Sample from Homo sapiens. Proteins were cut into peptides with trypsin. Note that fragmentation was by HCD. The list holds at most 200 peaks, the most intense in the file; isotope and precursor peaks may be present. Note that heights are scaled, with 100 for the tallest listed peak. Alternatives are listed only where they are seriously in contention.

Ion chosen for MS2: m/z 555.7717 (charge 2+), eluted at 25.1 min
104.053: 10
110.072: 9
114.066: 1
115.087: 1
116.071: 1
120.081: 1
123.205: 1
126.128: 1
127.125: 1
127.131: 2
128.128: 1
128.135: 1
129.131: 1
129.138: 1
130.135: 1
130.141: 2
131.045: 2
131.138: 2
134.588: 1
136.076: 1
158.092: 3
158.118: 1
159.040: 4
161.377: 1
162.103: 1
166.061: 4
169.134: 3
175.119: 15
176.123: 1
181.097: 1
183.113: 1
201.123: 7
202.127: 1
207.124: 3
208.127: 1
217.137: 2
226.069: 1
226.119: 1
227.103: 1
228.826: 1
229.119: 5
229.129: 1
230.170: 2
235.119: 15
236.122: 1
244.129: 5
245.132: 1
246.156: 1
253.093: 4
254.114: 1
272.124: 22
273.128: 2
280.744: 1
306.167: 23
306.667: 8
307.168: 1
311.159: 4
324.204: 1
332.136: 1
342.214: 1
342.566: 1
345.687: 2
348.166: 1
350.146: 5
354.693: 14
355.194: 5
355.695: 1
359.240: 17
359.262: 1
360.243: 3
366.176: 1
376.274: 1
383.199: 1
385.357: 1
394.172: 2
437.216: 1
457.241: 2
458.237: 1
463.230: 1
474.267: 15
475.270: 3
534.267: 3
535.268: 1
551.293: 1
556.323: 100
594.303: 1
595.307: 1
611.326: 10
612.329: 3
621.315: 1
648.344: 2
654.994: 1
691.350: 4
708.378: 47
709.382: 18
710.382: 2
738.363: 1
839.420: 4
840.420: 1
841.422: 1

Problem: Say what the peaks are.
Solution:
- 175.119: y1
- 246.156: y2
- 359.240: y3
- 474.267: y4
- 611.326: y5
- 306.167: y5++
- 708.378: y6
- 354.693: y6++
- 839.420: y7
- 159.040: b1
- 272.124: b2
- 158.092: y1-NH3
- 229.129: y2-NH3
- 342.214: y3-NH3
- 457.241: y4-NH3
- 594.303: y5-NH3
- 691.350: y6-NH3
- 345.687: y6-H2O++
- 254.114: b2-H2O
- 131.045: a1
- 244.129: a2
- 201.123: internal-DL-CO
- 207.124: internal-PH-CO
- 217.137: internal-LM-CO
- 229.119: internal-DL
- 235.119: internal-PH
- 245.132: internal-LM
- 253.093: internal-HD
- 350.146: internal-PHD
- 366.176: internal-HDL
- 437.216: internal-HDLA
- 463.230: internal-PHDL
- 534.267: internal-PHDLA
- 104.053: immonium M
- 110.072: immonium H
- 176.123: y1 13C
- 202.127: internal-DL-CO 13C
- 208.127: internal-PH-CO 13C
- 236.122: internal-PH 13C
- 273.128: b2 13C
- 306.667: y5++ 13C
- 307.168: y5++ 13C2
- 355.194: y6++ 13C
- 355.695: y6++ 13C2
- 360.243: y3 13C
- 475.270: y4 13C
- 535.268: internal-PHDLA 13C
- 612.329: y5 13C
- 709.382: y6 13C
- 710.382: y6 13C2
- 840.420: y7 13C
- 841.422: y7 13C2

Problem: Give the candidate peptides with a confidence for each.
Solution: [+43.0058]-DLMPHDLAR [99%]